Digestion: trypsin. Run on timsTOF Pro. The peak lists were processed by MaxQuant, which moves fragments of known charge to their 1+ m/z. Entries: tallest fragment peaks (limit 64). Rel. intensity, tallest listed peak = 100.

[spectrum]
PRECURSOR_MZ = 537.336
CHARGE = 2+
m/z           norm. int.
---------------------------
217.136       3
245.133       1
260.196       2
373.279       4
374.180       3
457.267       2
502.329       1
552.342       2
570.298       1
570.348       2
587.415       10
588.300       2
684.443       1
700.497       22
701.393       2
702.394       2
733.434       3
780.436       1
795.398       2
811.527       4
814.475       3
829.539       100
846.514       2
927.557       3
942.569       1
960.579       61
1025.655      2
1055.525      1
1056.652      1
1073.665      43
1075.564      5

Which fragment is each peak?
260.196  y2
373.279  y3
587.415  y4
700.497  y5
829.539  y6
960.579  y7
245.133  b2
374.180  b3
701.393  b5
814.475  b6
927.557  b7
811.527  y6-H2O
942.569  y7-H2O
217.136  a2
1073.665  prec
457.267  int. EIK[+86.0368]
570.348  int. EIK[+86.0368]L

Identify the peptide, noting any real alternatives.
1. IMEIK[+86.0368]LIK	fairly confident

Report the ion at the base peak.
The m/z 829.539 peak is y6, meaning the last 6 residues (EIKLIK), charge 1+.

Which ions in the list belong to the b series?
b2, b3, b5, b6 and b7.

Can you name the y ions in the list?
y2, y3, y4, y5, y6 and y7.

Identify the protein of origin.
Disks large homolog 1 (Dlg1, Q811D0), residues 317 to 324.